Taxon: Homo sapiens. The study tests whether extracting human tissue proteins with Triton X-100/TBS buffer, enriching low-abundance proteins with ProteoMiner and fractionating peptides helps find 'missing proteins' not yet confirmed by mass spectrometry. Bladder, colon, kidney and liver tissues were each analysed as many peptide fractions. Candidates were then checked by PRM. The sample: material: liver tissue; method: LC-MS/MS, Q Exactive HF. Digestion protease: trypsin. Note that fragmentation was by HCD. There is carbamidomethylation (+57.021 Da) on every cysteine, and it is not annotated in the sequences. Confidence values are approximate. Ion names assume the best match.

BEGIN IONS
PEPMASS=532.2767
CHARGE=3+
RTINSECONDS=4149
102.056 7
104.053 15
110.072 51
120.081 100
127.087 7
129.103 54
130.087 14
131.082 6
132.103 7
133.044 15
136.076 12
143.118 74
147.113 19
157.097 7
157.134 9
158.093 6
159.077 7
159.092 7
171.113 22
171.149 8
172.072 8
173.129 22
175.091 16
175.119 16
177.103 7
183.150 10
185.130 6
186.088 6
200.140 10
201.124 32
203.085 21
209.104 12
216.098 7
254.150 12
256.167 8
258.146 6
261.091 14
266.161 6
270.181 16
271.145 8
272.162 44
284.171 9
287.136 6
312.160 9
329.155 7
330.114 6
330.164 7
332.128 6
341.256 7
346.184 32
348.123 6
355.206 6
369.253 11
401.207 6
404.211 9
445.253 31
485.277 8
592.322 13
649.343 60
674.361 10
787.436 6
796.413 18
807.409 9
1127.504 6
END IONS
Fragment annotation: 175.119 y1, 346.184 y3, 445.253 y4, 592.322 y5, 649.343 y6, 796.413 y7, 1127.504 y10, 171.113 b2, 270.181 b3, 369.253 b4, 158.093 y1-NH3, 329.155 y3-NH3, 143.118 a2, 341.256 a4, 129.103 internal GV-CO, 157.097 internal GV, 172.072 internal GN, 256.167 internal GVV, 120.081 imm(F), 133.044 imm(C(cam))
Suggested sequence: IGVVVGNCFGFVGNR - confident
PTMs: only the fixed ones; Formula: C71H111N21O19S; Backbone bonds with an ion: 10 of 14; Source protein: Peroxisomal bifunctional enzyme (EHHADH, Q08426); Protein's organism: Homo sapiens; Measured neutral mass: 1593.808 Da; Order taken from the database: I1-G2, G6-C8, G13-N14